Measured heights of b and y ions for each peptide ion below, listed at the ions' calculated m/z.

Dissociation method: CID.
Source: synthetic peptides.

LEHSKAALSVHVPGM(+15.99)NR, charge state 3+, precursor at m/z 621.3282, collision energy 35
175.1190(0.9%) (y1+); 234.1161(1.0%) (b4++)
243.1339(2.2%) (b2+); 247.1130(0.5%) (y4++)
289.1619(1.2%) (y2+); 295.6394(1.8%) (y5++)
298.1635(1.5%) (b5++); 345.1736(1.6%) (y6++)
369.2007(2.8%) (b7++); 380.1928(3.8%) (b3+)
413.7031(4.0%) (y7++); 436.1973(3.0%) (y3+)
463.2373(5.7%) (y8++); 467.2249(5.0%) (b4+)
469.2587(7.3%) (b9++); 493.2188(4.3%) (y4+)
506.7533(15.0%) (y9++); 563.2953(5.1%) (y10++)
587.3224(31.0%) (b11++); 590.2715(100.0%) (y5+)
595.3198(13.7%) (b5+); 598.8138(14.6%) (y11++)
634.3324(6.3%) (y12++); 636.8566(55.7%) (b12++)
666.3569(3.0%) (b6+); 685.3830(2.5%) (b13++)
689.3399(14.3%) (y6+); 698.3799(7.9%) (y13++)
713.8937(0.3%) (b14++); 737.3940(5.0%) (b7+)
741.8959(12.5%) (y14++); 787.4114(2.9%) (b15++)
810.4254(12.8%) (y15++); 826.3988(7.9%) (y7+)
844.4329(2.8%) (b16++); 850.4781(2.9%) (b8+)
925.4672(0.7%) (y8+); 937.5101(1.6%) (b9+)
1012.4993(0.9%) (y9+); 1036.5786(5.3%) (b10+)
1125.5834(0.2%) (y10+); 1173.6375(0.4%) (b11+)
1196.6205(0.1%) (y11+); 1267.6576(0.1%) (y12+)
1272.7059(0.2%) (b12+)

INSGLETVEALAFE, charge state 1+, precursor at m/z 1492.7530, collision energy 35
479.2500(0.2%) (y4+); 550.2871(0.2%) (y5+)
614.3144(3.9%) (b6+); 679.3297(1.7%) (y6+)
715.3621(1.1%) (b7+); 778.3981(5.3%) (y7+)
814.4305(4.8%) (b8+); 879.4458(2.6%) (y8+)
943.4731(7.2%) (b9+); 1008.4884(1.0%) (y9+)
1014.5102(31.0%) (b10+); 1121.5725(0.2%) (y10+)
1127.5942(39.1%) (b11+); 1178.5940(1.2%) (y11+)
1198.6313(78.1%) (b12+); 1265.6260(2.0%) (y12+)
1345.6998(100.0%) (b13+); 1379.6689(1.5%) (y13+)

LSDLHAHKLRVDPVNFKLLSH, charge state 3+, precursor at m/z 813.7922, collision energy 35
235.1421(0.4%) (y4++); 243.1088(0.8%) (y2+)
299.1896(0.3%) (y5++); 316.1503(1.3%) (b3+)
319.1689(0.3%) (b6++); 356.1928(1.5%) (y3+)
429.2344(0.5%) (b4+); 469.2769(3.6%) (y4+)
479.2794(3.0%) (y8++); 508.2878(0.5%) (b9++)
527.8058(3.8%) (y9++); 566.2933(5.0%) (b5+)
585.3193(1.0%) (y10++); 586.3384(4.6%) (b10++)
597.3719(1.5%) (y5+); 634.8535(0.8%) (y11++)
635.8726(3.1%) (b11++); 637.3304(6.9%) (b6+)
693.3860(100.0%) (b12++); 712.9041(3.6%) (y12++)
744.4403(2.3%) (y6+); 769.4461(5.5%) (y13++)
774.3893(4.8%) (b7+); 791.4467(3.9%) (b14++)
833.4936(3.7%) (y14++); 848.4681(3.4%) (b15++)
858.4832(3.2%) (y7+); 902.0230(13.5%) (y15++)
902.4843(13.5%) (b8+); 922.0023(4.3%) (b16++)
937.5416(12.3%) (y16++); 957.5516(3.2%) (y8+)
986.0498(9.0%) (b17++); 1006.0710(9.0%) (y17++)
1015.5684(0.9%) (b9+); 1042.5918(6.4%) (b18++)
1054.6044(38.2%) (y9+); 1062.6130(0.6%) (y18++)
1099.1338(20.2%) (b19++); 1120.1266(2.2%) (y19++)
1142.6499(21.7%) (b20++); 1163.6426(0.6%) (y20++)
1169.6313(0.9%) (y10+); 1171.6694(0.7%) (b10+)
1268.6997(0.6%) (y11+); 1270.7379(0.8%) (b11+)
1385.7648(4.2%) (b12+); 1424.8009(0.1%) (y12+)
1482.8176(0.1%) (b13+); 1581.8860(0.1%) (b14+)
1695.9290(0.1%) (b15+)

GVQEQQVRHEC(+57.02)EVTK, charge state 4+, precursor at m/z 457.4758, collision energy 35
147.1128(0.1%) (y1+); 157.0972(3.0%) (b2+)
174.1181(0.1%) (y3++); 238.6394(0.1%) (y4++)
248.1605(0.1%) (y2+); 285.1557(1.0%) (b3+)
347.2289(0.1%) (y3+); 353.5064(0.1%) (y8+++)
383.1760(0.1%) (y6++); 386.5292(0.2%) (y9+++)
397.8670(0.1%) (b10+++); 414.1983(3.2%) (b4+)
429.2154(0.7%) (y10+++); 451.2106(1.2%) (b11+++)
451.7055(0.4%) (y7++); 471.9016(1.4%) (y11+++)
476.2715(0.1%) (y4+); 494.2248(0.1%) (b12+++)
514.9158(14.4%) (y12+++); 527.2476(0.1%) (b13+++)
529.7560(0.3%) (y8++); 531.7756(0.3%) (b9++)
542.2569(0.1%) (b5+); 557.6020(100.0%) (y13+++)
560.9301(0.4%) (b14+++); 579.2902(0.2%) (y9++)
590.6248(0.1%) (y14+++); 596.2969(0.1%) (b10++)
636.3021(0.1%) (y5+); 643.3195(0.1%) (y10++)
670.3155(0.1%) (b6+); 676.3122(0.1%) (b11++)
707.3488(0.2%) (y11++); 740.8335(0.1%) (b12++)
765.3447(0.1%) (y6+); 769.3839(0.1%) (b7+)
771.8701(0.1%) (y12++); 790.3677(0.1%) (b13++)
902.4036(0.1%) (y7+)

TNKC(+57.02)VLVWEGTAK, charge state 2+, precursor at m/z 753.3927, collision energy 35
218.1499(0.9%) (y2+); 319.1976(2.6%) (y3+)
344.1928(7.8%) (b3+); 346.1741(2.3%) (y6++)
376.2191(12.7%) (y4+); 408.2258(1.5%) (b7++)
452.2504(3.9%) (y8++); 501.2655(9.3%) (b8++)
504.2235(28.9%) (b4+); 505.2617(19.5%) (y5+)
594.2975(4.6%) (b10++); 603.2919(20.7%) (b5+)
644.8214(7.8%) (b11++); 645.8474(80.0%) (y11++)
691.3409(100.0%) (y6+); 702.8688(15.1%) (y12++)
716.3760(28.9%) (b6+); 790.4094(51.3%) (y7+)
815.4444(40.6%) (b7+); 903.4935(70.5%) (y8+)
1001.5237(10.0%) (b8+); 1002.5618(60.7%) (y9+)
1130.5663(13.9%) (b9+); 1162.5925(78.0%) (y10+)
1187.5878(3.6%) (b10+); 1288.6354(5.6%) (b11+)
1290.6875(10.3%) (y11+); 1359.6726(14.1%) (b12+)

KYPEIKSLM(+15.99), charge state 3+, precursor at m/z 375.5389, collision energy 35
146.5864(1.2%) (b2++); 166.0532(79.8%) (y1+)
195.1128(1.3%) (b3++); 259.6341(8.6%) (b4++)
279.1373(12.4%) (y2+); 292.1656(9.7%) (b2+)
304.1778(37.5%) (y5++); 316.1761(6.2%) (b5++)
366.1693(100.0%) (y3+); 380.2236(0.4%) (b6++)
389.2183(3.9%) (b3+); 417.2255(4.4%) (y7++)
480.2816(88.4%) (b8++); 494.2643(39.6%) (y4+)
498.7572(5.3%) (y8++); 518.2609(41.5%) (b4+)
607.3484(11.5%) (y5+); 631.3450(18.2%) (b5+)
736.3909(0.2%) (y6+); 759.4399(1.0%) (b6+)
846.4720(0.3%) (b7+)

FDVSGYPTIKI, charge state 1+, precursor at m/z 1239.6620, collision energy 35
362.1711(1.1%) (b3+); 373.2809(1.5%) (y3+)
449.2031(0.8%) (b4+); 474.3286(1.1%) (y4+)
506.2245(2.5%) (b5+); 571.3813(85.5%) (y5+)
669.2878(15.6%) (b6+); 734.4447(8.0%) (y6+)
766.3406(3.5%) (b7+); 791.4662(18.0%) (y7+)
867.3883(6.2%) (b8+); 878.4982(13.9%) (y8+)
977.5666(100.0%) (y9+); 980.4724(21.1%) (b9+)
1092.5935(1.8%) (y10+); 1108.5674(9.7%) (b10+)

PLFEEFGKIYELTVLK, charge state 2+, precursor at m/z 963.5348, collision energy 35
358.2125(12.0%) (b3+); 359.2653(11.4%) (y3+)
460.3130(21.6%) (y4+); 487.2551(30.0%) (b4+)
531.2869(3.9%) (b9++); 573.3970(22.6%) (y5+)
582.3553(3.1%) (y10++); 616.2977(47.4%) (b5+)
677.3399(9.7%) (b11++); 702.4396(26.2%) (y6+)
720.4109(14.5%) (y12++); 733.8820(19.2%) (b12++)
763.3661(60.5%) (b6+); 784.4058(47.8%) (b13++)
784.9321(47.8%) (y13++); 820.3876(28.6%) (b7+)
858.4664(100.0%) (y14++); 865.5029(74.0%) (y7+)
890.4820(39.9%) (b15++); 915.0084(30.0%) (y15++)
948.4825(91.8%) (b8+); 978.5870(46.6%) (y8+)
1061.5667(66.7%) (b9+); 1106.6820(32.7%) (y9+)
1163.7035(96.0%) (y10+); 1224.6299(32.3%) (b10+)
1310.7719(76.5%) (y11+); 1353.6725(55.0%) (b11+)
1439.8145(38.0%) (y12+); 1466.7566(50.2%) (b12+)
1567.8043(30.0%) (b13+); 1568.8571(26.1%) (y13+)
1666.8727(63.5%) (b14+); 1715.9254(9.9%) (y14+)
1779.9568(31.4%) (b15+)

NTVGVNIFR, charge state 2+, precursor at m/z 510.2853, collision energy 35
175.1190(1.8%) (y1+); 216.0979(27.9%) (b2+)
275.1608(0.1%) (y4++); 315.1663(21.5%) (b3+)
322.1874(10.6%) (y2+); 353.2057(0.2%) (y6++)
372.1878(4.2%) (b4+); 402.7400(10.4%) (y7++)
435.2714(4.1%) (y3+); 453.2638(9.7%) (y8++)
471.2562(7.1%) (b5+); 549.3143(23.2%) (y4+)
585.2991(1.1%) (b6+); 648.3828(10.3%) (y5+)
698.3832(4.0%) (b7+); 705.4042(100.0%) (y6+)
804.4727(52.1%) (y7+); 845.4516(1.1%) (b8+)
905.5203(0.2%) (y8+)